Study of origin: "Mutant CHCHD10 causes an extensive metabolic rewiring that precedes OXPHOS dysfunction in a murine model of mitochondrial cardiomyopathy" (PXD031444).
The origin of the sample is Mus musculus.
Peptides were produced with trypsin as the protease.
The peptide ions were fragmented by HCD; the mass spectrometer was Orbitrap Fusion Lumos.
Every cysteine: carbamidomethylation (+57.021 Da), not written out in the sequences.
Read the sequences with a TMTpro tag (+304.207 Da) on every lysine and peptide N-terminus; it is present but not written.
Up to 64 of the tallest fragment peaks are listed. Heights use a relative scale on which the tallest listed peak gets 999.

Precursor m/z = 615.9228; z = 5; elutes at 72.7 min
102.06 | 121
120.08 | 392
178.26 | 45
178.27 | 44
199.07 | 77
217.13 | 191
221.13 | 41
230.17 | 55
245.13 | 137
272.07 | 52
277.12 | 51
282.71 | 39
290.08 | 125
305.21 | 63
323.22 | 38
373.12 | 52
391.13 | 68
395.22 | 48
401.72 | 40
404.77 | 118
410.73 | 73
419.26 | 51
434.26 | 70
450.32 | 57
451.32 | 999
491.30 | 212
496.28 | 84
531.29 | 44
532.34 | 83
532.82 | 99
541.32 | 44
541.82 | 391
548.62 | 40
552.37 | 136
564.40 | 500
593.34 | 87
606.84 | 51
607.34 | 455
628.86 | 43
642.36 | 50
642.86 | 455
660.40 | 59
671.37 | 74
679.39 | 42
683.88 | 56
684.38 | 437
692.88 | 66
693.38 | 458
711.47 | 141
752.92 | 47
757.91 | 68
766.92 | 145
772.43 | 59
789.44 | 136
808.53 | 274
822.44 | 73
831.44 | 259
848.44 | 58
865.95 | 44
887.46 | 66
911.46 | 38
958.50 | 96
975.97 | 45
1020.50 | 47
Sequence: EKDTMATFECETSEPFIK, 0.99
PTMs: only the fixed ones | Chemical formula: C117[13C]21H218N24[15N]6O43S2 | Precursor error: +0.5 ppm | Share of listed intensity explained: 76% | Source protein: Titin (Ttn, A2ASS6) | Protein positions: 2193-2210 | Protein's organism: Mus musculus | Residues whose order the peaks leave open: K2-D3, T12-E14
What each peak is: y1 +K (451.32), y2 +I (564.40), y2^2 (282.71), y3 +F (711.47), y4 +P (808.53), y4^2 (404.77), b1 +E (434.26), b3^2 +KD (491.30), b4^2 +T (541.82), b5^2 +M (607.34), b6^2 +A (642.86), b7^2 +T (693.38), b8^2 +F (766.92), b9^2 +E (831.44), b10^2 +C (911.46), b11^2 +E (975.97), b4-H2O^2 (532.82), b7-H2O^2 (684.38), b8-H2O^2 (757.91), b9-H2O^2 (822.44), internal PF-CO (217.13), internal PF (245.13), internal EC-H2O (272.07), internal FE (277.12), internal EC (290.08), internal CET-H2O (373.12), internal CET (391.13), immonium E (102.06), immonium F (120.08), cleaved tag (305.21)